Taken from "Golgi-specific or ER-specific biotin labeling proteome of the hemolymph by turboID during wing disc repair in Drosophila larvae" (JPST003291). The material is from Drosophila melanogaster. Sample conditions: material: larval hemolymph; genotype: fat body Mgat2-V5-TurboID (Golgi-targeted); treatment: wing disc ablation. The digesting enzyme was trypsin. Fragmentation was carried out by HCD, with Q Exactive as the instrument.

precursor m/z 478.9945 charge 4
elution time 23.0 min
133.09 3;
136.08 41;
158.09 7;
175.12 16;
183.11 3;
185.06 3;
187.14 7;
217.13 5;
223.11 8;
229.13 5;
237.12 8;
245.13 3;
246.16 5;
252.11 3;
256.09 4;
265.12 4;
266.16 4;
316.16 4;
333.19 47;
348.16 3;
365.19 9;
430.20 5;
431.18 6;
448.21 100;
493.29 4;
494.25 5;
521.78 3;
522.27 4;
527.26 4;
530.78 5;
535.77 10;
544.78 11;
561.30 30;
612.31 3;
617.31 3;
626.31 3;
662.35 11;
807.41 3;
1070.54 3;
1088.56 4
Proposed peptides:
1. LNHKPFSYTYTIDSAR [99%]
Modified residues: none | Theoretical neutral mass: 1911.9479 Da | Error: +0.5 ppm | Share of listed intensity explained: 87% | Organism: Drosophila melanogaster | Measured neutral mass: 1911.949 Da
Interpreted peaks: 175.12 is y1, 246.16 is y2, 333.19 is y3, 448.21 is y4, 561.30 is y5, 662.35 is y6, 365.19 is b3, 493.29 is b4, 494.25 is b8^2+, 1088.56 is b9, 544.78 is b9^2+, 626.31 is b10^2+, 158.09 is y1-17, 229.13 is y2-17, 316.16 is y3-17, 430.20 is y4-18, 431.18 is y4-17, 1070.54 is b9-18, 535.77 is b9-18^2+, 617.31 is b10-18^2+, 217.13 is internal PF-28, 237.12 is internal YT-28, 245.13 is internal PF, 252.11 is internal NH, 265.12 is internal YT, 266.16 is internal HK, 136.08 is imm(Y)